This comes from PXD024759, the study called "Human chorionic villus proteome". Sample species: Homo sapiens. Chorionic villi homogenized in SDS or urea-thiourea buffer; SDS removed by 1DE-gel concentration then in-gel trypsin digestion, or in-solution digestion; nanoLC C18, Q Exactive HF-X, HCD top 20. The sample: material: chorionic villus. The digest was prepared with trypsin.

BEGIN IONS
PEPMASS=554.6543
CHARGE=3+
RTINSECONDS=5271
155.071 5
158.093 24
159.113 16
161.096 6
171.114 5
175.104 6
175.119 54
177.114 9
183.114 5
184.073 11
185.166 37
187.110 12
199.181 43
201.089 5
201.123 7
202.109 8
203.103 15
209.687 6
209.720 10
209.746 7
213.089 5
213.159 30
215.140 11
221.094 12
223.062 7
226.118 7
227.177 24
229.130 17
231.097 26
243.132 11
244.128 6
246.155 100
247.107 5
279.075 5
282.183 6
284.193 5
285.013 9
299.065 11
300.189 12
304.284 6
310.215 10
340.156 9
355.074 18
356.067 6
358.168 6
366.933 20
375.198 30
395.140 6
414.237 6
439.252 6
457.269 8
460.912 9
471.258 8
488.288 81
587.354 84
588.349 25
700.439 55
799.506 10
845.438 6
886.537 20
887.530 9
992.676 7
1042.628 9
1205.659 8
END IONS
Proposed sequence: LLTEYGVSVLVLEAR, 99%
Mods: none
Precursor error: +0.7 ppm
Share of listed intensity explained: 73%
Bonds covered: 11 of 14
From protein: Amine oxidase [flavin-containing] A (MAOA, P21397)
Location: 31-45
Taxon: Homo sapiens
Ion assignments: 246.155 is y2, 587.354 is y5, 488.288 is y4, 700.439 is y6, 175.119 is y1, 199.181 is a2, 185.166 is VL-CO internal, 375.198 is y3, 213.159 is VL internal, 231.097 is TE internal, 227.177 is b2, 158.093 is y1-NH3, 886.537 is y8, 229.130 is y2-NH3, 159.113 is VS-CO internal, 203.103 is TE-CO internal, 187.110 is VS internal, 221.094 is YG internal, 215.140 is LT internal, 310.215 is b3-H2O, 799.506 is y7, 1042.628 is y10, 457.269 is b4, 471.258 is y4-NH3, 226.118 is GVS-H2O internal, 358.168 is y3-NH3, 244.128 is GVS internal, 439.252 is b4-H2O, 845.438 is b8-H2O, 201.089 is EA internal, 213.089 is TE-H2O internal